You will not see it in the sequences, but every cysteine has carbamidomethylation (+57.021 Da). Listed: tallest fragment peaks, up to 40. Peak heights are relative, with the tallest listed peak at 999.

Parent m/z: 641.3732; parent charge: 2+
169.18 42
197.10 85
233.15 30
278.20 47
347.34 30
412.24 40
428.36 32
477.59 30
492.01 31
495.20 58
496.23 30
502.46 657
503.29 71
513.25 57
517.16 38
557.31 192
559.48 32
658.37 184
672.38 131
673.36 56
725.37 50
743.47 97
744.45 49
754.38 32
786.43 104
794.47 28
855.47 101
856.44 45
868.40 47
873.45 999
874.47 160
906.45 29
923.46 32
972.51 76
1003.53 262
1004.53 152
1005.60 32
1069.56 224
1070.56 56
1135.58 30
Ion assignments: y3 +AEK = 347.34, y5 +PL = 557.31, y6 +T = 658.37, y7 +Q = 786.43, y8 +S = 873.45, y9 +V = 972.51, y10 +P = 1069.56, b7 = 725.37, b11 = 1135.58, y8-H2O = 855.47, a8 = 794.47, y8 iso1 = 874.47, y10 iso1 = 1070.56
Putative peptide: VLPVSQTPLAEK
Conf.: near certain
Other candidates: none
Monoisotopic mass: 1280.7340 Da | Share of listed intensity explained: 50% | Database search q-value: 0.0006 | Source protein: Galactokinase (lmbP, Q6MP39) | Residues: 182-193 | Taxon: Bdellovibrio bacteriovorus | Order taken from the database: V1-L2, P8-L9, A10-E11

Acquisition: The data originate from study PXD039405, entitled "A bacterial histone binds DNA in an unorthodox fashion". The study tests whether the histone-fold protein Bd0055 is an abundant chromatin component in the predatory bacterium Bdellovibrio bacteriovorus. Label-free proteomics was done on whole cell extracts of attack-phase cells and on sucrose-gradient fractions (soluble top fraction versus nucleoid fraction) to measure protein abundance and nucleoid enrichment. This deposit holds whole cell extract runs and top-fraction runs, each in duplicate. Sample conditions: organism: Bdellovibrio bacteriovorus; material: cells; extract: sucrose gradient top fraction (soluble cytosolic proteins); method: LTQ Orbitrap Velos, CID, 120 min stepped gradient. Protein digestion was performed with trypsin. Peptides were fragmented with CID. Fragment m/z values are accurate only to about 0.5.